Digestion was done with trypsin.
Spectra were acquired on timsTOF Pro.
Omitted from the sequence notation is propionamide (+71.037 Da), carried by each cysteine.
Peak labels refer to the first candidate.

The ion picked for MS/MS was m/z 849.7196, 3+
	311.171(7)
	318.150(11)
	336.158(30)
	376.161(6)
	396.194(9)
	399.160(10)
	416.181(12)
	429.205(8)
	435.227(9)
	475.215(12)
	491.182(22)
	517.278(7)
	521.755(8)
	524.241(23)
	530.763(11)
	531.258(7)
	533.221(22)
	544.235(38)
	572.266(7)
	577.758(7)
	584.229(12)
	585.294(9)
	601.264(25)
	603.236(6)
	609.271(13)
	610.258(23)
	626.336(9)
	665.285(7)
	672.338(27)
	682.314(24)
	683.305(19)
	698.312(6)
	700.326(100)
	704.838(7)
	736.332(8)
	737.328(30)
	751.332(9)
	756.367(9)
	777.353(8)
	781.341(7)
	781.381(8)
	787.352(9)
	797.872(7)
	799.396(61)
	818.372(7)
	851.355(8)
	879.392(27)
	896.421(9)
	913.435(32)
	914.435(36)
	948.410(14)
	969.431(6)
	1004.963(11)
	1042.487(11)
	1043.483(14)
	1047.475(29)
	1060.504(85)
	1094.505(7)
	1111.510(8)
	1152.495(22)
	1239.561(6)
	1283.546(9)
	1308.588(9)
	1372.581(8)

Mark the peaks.
y3 336.158
y4 435.227
y5 609.271
y6 737.328
b4 416.181
b5 544.235
b6 601.264
b7 700.326
b8 799.396
b9 913.435
b10 1060.504
y3-H2O 318.150
y9-H2O 1094.505
y11-H2O 1372.581
b6-NH3 584.229
b7-H2O 682.314
b7-NH3 683.305
b8-H2O 781.381
b10-H2O 1042.487
b10-NH3 1043.483
int. QCVM 533.221
int. PYDDFI 751.332
b9 isotope 914.435

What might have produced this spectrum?
DTAQQGVVNFPYDDFIQCVMSV - 0.99

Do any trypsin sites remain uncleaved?
No.